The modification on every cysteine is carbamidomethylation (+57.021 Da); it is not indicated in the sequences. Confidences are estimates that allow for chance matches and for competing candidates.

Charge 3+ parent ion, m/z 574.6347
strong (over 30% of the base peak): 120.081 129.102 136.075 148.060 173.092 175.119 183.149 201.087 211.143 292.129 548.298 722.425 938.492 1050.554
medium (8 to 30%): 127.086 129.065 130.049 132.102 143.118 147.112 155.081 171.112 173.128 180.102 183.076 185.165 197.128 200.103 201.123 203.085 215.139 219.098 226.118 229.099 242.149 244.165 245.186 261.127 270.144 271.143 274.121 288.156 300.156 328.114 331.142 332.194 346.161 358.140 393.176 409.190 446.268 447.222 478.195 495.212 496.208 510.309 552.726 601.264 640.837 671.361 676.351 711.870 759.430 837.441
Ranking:
- AEVAAMVYQALKDANK - 0.99
Modifications: none
Error: +0.3 ppm
Cleavages seen: 10 of 15
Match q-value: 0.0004
Residues the ladder does not order: A1-E2, M6-V7, Y8-Q9, A10-L11, A14-N15
Fragment assignments: y1-H2O at 129.102 | imm Y at 136.075 | y1 at 147.112 | a2 at 173.092 | b2-H2O at 183.076 | b2 at 201.087 | int VAA at 242.149 | int AAM at 274.121 | y5++ at 288.156 | b3 at 300.156 | y3 at 332.194 | y4 at 447.222 | y11++ at 640.837 | y6-NH3 at 671.361 | y12++ at 676.351 | y13++ at 711.870 | y7 at 759.430 | y9 at 1050.554

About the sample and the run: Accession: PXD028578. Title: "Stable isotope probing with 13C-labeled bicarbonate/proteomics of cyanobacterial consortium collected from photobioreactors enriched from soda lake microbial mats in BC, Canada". Origin (species): Phormidium sp. OSCR. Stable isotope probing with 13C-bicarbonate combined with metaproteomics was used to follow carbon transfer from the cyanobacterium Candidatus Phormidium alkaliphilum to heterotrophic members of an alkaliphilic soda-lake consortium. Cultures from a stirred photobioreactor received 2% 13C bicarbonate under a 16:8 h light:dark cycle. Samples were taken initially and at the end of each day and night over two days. Enzymatic digestion was performed using trypsin. Spectra from Q Exactive, fragmentation method HCD.